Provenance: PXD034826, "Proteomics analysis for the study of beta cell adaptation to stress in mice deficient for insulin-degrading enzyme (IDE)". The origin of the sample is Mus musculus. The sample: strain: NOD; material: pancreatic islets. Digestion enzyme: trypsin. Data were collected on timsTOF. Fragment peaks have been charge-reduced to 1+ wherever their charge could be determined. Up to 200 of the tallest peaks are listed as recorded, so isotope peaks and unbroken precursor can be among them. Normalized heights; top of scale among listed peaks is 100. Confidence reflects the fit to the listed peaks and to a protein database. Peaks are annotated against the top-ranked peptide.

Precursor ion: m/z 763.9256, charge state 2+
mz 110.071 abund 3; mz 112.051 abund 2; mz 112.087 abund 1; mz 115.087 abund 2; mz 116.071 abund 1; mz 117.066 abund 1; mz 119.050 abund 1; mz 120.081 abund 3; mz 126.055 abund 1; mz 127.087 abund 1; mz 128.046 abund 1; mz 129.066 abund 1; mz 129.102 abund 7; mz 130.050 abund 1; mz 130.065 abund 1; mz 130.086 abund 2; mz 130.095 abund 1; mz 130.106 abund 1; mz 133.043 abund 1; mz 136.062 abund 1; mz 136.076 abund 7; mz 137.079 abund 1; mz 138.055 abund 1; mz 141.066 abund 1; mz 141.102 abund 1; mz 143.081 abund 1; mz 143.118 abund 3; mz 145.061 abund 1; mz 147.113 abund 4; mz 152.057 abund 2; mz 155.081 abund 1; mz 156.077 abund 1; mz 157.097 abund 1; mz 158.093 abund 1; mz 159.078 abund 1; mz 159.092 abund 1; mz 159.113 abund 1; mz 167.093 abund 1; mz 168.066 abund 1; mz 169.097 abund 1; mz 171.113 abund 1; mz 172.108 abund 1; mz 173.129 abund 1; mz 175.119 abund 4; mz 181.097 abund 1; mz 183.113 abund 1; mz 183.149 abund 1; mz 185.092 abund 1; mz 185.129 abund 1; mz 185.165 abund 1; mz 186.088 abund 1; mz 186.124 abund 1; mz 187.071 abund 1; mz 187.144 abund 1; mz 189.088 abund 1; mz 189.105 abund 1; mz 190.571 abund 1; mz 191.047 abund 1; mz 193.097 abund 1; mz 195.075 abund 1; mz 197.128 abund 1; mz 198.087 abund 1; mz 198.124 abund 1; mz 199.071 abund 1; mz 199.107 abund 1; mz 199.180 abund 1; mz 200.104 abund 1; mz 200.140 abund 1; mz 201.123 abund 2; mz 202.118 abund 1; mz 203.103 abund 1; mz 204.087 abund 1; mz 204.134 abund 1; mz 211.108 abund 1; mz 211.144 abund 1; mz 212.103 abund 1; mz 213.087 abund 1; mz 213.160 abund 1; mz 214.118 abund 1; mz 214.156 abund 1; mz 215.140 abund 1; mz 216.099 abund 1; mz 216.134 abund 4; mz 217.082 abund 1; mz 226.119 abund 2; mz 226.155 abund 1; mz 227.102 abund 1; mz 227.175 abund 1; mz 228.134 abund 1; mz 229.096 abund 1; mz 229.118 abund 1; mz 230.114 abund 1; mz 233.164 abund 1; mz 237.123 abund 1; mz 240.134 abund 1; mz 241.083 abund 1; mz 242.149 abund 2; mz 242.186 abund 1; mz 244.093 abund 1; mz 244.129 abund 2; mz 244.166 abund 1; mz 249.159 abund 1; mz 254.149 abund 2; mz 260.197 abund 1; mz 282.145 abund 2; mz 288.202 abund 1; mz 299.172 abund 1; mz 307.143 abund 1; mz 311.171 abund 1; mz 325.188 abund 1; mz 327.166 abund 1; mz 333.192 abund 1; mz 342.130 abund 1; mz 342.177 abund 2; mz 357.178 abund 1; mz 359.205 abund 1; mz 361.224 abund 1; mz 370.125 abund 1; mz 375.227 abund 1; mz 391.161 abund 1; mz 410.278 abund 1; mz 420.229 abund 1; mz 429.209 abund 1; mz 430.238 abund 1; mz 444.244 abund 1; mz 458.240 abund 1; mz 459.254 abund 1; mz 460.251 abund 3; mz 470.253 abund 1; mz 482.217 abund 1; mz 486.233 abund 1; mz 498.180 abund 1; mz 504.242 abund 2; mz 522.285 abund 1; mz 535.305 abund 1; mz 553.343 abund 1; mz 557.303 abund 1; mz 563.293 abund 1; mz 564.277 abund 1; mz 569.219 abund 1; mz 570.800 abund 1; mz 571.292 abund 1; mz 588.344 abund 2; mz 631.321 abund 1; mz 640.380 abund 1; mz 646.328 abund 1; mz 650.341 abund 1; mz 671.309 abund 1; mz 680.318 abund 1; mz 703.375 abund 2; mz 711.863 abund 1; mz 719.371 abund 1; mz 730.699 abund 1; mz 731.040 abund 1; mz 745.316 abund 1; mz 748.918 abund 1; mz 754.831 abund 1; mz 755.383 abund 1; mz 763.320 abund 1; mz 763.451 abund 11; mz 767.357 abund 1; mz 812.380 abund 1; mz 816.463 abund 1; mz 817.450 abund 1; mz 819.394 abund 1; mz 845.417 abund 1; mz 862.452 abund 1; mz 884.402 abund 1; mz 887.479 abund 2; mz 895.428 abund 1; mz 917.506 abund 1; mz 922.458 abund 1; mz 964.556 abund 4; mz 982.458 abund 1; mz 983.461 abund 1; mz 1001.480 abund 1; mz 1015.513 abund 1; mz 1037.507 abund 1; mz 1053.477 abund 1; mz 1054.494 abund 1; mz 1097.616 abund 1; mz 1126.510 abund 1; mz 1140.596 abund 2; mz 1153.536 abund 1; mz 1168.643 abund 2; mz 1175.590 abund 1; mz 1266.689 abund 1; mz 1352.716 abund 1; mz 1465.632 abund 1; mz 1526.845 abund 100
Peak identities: [(112.09, "imm(R-NH3)"), (117.07, "a(1)"), (136.08, "imm(Y)"), (137.08, "imm(Y) 13C"), (145.06, "b(1)"), (158.09, "y(1)-NH3"), (175.12, "y(1)"), (216.13, "a(2)"), (226.12, "b(2)-H2O"), (244.13, "b(2)"), (342.18, "y(3)-NH3"), (359.21, "y(3)"), (430.24, "y(4)"), (444.24, "b(7)++"), (563.29, "b(4)"), (640.38, "y(6)"), (887.48, "b(7)"), (964.56, "y(9)"), (1097.62, "b(9)"), (1168.64, "b(10)"), (1266.69, "y(11)-NH3"), (1352.72, "b(12)"), (1526.85, "precursor")]
Match: [Carbamidomethyl]-SVYRPLNPLAPSR - 35%; alternatively anything else - 65%
Neutral mass: 1525.837 Da